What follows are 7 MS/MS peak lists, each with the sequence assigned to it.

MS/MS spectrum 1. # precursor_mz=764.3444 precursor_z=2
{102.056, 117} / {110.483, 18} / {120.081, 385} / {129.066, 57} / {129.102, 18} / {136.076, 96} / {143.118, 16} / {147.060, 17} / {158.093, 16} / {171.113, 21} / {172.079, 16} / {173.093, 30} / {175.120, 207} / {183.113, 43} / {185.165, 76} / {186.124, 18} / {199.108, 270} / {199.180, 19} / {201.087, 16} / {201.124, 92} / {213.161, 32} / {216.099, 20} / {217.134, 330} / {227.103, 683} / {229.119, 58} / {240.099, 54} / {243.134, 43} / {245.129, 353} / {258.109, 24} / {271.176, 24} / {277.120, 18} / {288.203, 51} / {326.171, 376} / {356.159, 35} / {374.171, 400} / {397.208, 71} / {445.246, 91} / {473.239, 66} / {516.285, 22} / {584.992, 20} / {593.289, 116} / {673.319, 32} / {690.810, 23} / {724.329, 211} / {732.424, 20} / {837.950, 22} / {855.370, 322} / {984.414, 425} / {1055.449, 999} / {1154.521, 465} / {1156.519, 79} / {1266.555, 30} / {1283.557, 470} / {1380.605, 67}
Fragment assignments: 175.120 -> y1 +R; 288.203 -> y2 +I; 593.289 -> y4 +C[+71.0371]M; 724.329 -> y5 +M; 855.370 -> y6 +M; 984.414 -> y7 +E; 1055.449 -> y8 +A; 1154.521 -> y9 +V; 1283.557 -> y10 +E; 1380.605 -> y11 +P; 690.810 -> y11++; 245.129 -> b2 +FP; 374.171 -> b3 +E; 473.239 -> b4 +V; 673.319 -> b6 +AE; 158.093 -> y1-NH3; 271.176 -> y2-NH3; 356.159 -> b3-H2O; 217.134 -> a2; 445.246 -> a4; 143.118 -> VA-CO internal; 171.113 -> VA internal; 173.093 -> AE-CO internal; 199.108 -> PE-CO internal; 201.087 -> AE internal; 201.124 -> EV-CO internal; 227.103 -> PE internal; 229.119 -> EV internal; 326.171 -> PEV internal; 397.208 -> PEVA internal; 102.056 -> Imm-E; 120.081 -> Imm-F
Possible identities: {"FPEVAEMMC[+71.0371]MIR": "fairly confident, 90%"}

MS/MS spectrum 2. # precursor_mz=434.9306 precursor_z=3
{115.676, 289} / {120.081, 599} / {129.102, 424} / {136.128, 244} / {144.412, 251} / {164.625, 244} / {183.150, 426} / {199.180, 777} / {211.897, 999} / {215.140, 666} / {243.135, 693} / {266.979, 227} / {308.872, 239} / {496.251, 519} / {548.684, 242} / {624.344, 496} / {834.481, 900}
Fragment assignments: 496.251 -> y4; 624.344 -> y5 +K; 834.481 -> y7 +PI; 199.180 -> a2; 120.081 -> Imm-F
Possible identities: {"IIELPIKSSFR": "fairly confident, 90%"}
Calculated mass: 1301.7707 Da

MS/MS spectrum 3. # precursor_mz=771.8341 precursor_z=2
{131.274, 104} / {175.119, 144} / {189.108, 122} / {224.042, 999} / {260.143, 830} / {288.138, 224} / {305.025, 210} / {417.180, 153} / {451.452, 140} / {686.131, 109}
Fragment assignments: 175.119 -> y1 +R; 288.138 -> b2 +C[+71.0371]L; 417.180 -> b3 +E; 260.143 -> a2
Possible identities: {"C[+71.0371]LEESM[+15.9949]NVIM[+15.9949]DR": "fairly confident, 90%"}

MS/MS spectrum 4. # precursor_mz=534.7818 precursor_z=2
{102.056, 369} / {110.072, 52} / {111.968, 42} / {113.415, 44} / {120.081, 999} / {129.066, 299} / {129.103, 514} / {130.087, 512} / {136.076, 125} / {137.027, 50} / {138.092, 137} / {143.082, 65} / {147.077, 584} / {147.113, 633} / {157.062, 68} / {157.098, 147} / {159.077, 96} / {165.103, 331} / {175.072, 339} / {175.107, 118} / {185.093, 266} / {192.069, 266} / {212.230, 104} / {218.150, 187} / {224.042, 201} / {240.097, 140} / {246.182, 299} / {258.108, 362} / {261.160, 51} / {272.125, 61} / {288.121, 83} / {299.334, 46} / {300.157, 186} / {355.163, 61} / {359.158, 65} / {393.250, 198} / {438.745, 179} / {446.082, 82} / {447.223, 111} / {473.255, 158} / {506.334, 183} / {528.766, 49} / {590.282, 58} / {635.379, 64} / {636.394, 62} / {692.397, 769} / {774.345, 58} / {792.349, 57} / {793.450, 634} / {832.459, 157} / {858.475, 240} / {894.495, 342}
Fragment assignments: 147.113 -> y1 +K; 246.182 -> y2 +V; 393.250 -> y3 +F; 506.334 -> y4 +L; 635.379 -> y5 +E; 692.397 -> y6 +G; 793.450 -> y7 +T; 894.495 -> y8 +T; 175.072 -> b2 +SS; 129.103 -> y1-H2O; 130.087 -> y1-NH3; 438.745 -> y8-H2O++; 157.062 -> b2-H2O; 258.108 -> b3-H2O; 359.158 -> b4-H2O; 147.077 -> a2; 159.077 -> TG internal; 261.160 -> LF internal; 288.121 -> TGE internal; 300.157 -> GEL internal; 447.223 -> GELF internal; 102.056 -> Imm-E; 120.081 -> Imm-F
Possible identities: {"SSTTGELFVK": "confident, 99%"}
Calculated mass: 1067.5499 Da

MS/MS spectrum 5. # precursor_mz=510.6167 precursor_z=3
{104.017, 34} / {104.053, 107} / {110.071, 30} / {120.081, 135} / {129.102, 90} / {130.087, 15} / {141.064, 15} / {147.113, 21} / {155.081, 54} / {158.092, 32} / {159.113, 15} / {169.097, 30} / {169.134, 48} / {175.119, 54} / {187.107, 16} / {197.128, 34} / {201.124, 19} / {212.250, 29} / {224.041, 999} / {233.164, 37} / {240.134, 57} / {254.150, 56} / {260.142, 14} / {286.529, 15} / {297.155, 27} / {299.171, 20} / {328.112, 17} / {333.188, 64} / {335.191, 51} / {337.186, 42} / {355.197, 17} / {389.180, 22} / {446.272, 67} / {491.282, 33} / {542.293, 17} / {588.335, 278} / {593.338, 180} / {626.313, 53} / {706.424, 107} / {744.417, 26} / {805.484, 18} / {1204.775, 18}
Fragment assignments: 147.113 -> y1 +K; 335.191 -> y3 +TS; 491.282 -> y5 +GV; 588.335 -> y6 +P; 744.417 -> y8 +GV; 187.107 -> b2 +VS; 542.293 -> b7; 129.102 -> y1-H2O; 130.087 -> y1-NH3; 169.097 -> b2-H2O; 240.134 -> b3-H2O; 159.113 -> a2; 254.150 -> GVP internal; 299.171 -> AVGA internal; 355.197 -> PGVT internal; 104.053 -> Imm-M
Possible identities: {"VSAVGAGIMGVPGVTSK": "fairly confident, 90%"}
Calculated mass: 1528.8283 Da

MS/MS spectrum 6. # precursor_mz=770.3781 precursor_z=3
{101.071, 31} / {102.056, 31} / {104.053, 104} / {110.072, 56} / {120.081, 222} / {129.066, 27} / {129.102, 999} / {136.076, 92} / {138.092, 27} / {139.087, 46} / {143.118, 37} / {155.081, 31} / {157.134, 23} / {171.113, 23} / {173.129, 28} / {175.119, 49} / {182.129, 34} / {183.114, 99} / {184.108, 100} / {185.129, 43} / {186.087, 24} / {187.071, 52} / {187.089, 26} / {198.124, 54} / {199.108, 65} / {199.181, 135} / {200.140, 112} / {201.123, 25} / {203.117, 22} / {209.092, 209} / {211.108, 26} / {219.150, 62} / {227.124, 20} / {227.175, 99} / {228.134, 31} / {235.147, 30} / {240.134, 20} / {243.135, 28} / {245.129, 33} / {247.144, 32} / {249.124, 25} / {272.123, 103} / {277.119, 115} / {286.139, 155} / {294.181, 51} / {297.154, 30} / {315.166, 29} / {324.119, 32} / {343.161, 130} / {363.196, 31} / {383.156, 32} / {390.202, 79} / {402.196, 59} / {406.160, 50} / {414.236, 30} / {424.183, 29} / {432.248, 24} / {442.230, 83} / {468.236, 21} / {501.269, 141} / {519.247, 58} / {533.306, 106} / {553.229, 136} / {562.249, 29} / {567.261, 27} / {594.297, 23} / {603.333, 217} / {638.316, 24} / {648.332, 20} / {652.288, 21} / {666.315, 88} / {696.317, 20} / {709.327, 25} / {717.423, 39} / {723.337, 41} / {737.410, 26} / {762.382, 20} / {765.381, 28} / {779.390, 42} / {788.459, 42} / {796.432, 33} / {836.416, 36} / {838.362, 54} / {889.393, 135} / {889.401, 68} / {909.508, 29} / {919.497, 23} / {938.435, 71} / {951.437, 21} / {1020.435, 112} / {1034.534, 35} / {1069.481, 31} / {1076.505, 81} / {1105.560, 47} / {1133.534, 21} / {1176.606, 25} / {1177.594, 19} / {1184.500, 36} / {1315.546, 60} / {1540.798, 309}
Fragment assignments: 175.119 -> y1 +R; 363.196 -> y3 +TS; 533.306 -> y5 +GI; 717.423 -> y7 +LA; 788.459 -> y8 +A; 919.497 -> y9 +M; 1034.534 -> y10 +D; 1105.560 -> y11 +A; 1176.606 -> y12 +A; 889.393 -> b9; 1020.435 -> b10 +M; 1133.534 -> b11 +I; 567.261 -> b11++; 245.129 -> y2-NH3; 104.053 -> Imm-M
Possible identities: {"RNAM(+15.99)GASNAMIAADMALAGITSR": "fairly confident, 90%"}
Calculated mass: 2308.1086 Da

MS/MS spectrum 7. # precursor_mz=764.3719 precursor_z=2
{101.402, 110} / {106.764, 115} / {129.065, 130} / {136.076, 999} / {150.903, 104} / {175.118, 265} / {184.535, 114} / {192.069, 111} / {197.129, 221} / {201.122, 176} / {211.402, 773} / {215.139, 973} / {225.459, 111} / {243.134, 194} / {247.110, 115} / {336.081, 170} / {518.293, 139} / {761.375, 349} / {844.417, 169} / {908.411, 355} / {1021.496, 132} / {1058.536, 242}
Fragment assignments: 175.118 -> y1 +R; 518.293 -> y4 +LTE; 761.375 -> y6 +NE; 908.411 -> y7 +M(+15.99); 1021.496 -> y8 +L; 243.134 -> b2 +EI; 844.417 -> y7-CH4SO; 215.139 -> a2; 136.076 -> Imm-Y
Possible identities: {"EIYTLM(+15.99)NELTER": "confident, 99%"}
Calculated mass: 1526.7287 Da

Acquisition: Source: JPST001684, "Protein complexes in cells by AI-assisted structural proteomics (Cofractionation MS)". organism=Bacillus subtilis subsp. subtilis str. 168. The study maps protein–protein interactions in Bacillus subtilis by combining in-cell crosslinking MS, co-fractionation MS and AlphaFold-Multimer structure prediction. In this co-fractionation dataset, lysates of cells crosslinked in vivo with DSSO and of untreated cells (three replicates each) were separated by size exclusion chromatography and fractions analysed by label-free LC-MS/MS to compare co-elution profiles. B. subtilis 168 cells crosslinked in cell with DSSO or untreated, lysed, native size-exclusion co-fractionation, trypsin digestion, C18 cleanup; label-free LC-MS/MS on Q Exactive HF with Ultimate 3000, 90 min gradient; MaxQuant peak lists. The protein sample was treated with trypsin for digestion.